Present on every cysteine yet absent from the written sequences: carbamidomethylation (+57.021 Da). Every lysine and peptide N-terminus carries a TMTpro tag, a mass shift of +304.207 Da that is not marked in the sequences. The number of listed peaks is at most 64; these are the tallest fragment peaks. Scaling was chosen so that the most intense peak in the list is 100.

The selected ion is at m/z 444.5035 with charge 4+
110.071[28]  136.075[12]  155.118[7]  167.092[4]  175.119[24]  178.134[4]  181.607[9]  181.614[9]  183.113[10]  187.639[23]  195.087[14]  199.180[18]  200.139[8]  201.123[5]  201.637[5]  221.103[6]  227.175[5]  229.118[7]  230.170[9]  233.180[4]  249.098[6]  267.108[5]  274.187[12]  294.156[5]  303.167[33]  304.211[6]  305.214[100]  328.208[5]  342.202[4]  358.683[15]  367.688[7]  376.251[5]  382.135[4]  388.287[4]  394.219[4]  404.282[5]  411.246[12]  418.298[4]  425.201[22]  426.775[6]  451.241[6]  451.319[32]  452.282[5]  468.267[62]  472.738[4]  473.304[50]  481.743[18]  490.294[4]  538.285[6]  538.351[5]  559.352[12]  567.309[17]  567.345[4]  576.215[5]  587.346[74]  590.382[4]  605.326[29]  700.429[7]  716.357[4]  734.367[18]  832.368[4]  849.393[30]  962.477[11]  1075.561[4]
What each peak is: {"175.119": "y1", "274.187": "y2", "411.246": "y3", "468.267": "y4", "605.326": "y5", "303.167": "y5²⁺", "734.367": "y6", "367.688": "y6²⁺", "849.393": "y7", "425.201": "y7²⁺", "962.477": "y8", "481.743": "y8²⁺", "1075.561": "y9", "538.285": "y9²⁺", "473.304": "b2", "587.346": "b3", "700.429": "b4", "394.219": "y3-NH3", "451.241": "y4-NH3", "716.357": "y6-H2O", "358.683": "y6-H2O²⁺", "832.368": "y7-NH3", "472.738": "y8-H2O²⁺", "559.352": "a3", "167.092": "int(HG-CO)", "195.087": "int(HG)", "199.180": "int(IL-CO)", "201.123": "int(LD-CO)", "227.175": "int(IL)", "229.118": "int(LD)", "249.098": "int(EH-H2O)", "267.108": "int(EH)", "294.156": "int(GHV)", "342.202": "int(LLD)", "382.135": "int(DEH)", "110.071": "imm H", "305.214": "cleaved tag"}
Matches: {"PANILLDEHGHVR": "firm, 99%"}
Mods: only the fixed ones; Elemental formula: C72[13C]7H128N22[15N]2O22; Calculated monoisotopic mass: 1773.9811 Da; Intensity explained: 76%; Bonds covered: 11 of 12; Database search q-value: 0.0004; Taxon: Homo sapiens; Precursor neutral mass: 1773.985 Da

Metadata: The origin of the sample is Homo sapiens. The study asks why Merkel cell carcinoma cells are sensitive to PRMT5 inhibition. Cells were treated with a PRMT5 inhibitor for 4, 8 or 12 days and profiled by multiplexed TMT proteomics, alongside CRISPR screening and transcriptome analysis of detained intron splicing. Sample details: material: Merkel cell carcinoma cells. The digest was prepared with trypsin. Instrument: Orbitrap Eclipse, HCD.